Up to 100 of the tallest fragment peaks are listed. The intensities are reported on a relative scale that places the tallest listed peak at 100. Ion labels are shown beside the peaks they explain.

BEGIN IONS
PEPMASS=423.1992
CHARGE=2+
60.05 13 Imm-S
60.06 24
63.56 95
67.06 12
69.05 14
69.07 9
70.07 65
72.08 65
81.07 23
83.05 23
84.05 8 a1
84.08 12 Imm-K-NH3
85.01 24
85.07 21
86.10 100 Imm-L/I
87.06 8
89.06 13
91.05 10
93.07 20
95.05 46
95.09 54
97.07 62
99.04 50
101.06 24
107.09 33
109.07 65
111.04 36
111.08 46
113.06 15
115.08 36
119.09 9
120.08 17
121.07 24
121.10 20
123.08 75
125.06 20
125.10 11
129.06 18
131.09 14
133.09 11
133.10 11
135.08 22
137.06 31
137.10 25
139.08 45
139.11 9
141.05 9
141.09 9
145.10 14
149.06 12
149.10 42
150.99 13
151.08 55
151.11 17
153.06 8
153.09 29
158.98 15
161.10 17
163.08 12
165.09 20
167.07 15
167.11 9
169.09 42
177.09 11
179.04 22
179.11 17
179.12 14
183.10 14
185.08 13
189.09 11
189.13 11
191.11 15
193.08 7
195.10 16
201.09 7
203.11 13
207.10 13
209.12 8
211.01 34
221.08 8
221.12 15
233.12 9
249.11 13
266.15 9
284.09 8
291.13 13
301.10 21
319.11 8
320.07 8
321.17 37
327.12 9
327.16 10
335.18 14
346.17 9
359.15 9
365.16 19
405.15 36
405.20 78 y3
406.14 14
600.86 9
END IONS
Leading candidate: [-17.0265]-QLSEEEK (confidence 50%); else another sequence or form (confidence 50%)
Measured neutral mass: 844.384 Da

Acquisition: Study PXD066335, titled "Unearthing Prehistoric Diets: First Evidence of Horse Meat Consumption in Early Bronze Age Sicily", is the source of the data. The sample analysed here came from Homo sapiens. The sample: material: pottery residue (ceramic sherd powder); setting: archaeological site, Early Bronze Age ritual enclosure; time: Early Bronze Age (third millennium BCE); extract: sequential acidic and alkaline SDS extraction, pooled. Proteolytic enzyme: trypsin. The peptides were measured on Q Exactive Plus. Multiply charged fragments may be listed at their singly charged m/z, since the data were charge-deconvoluted.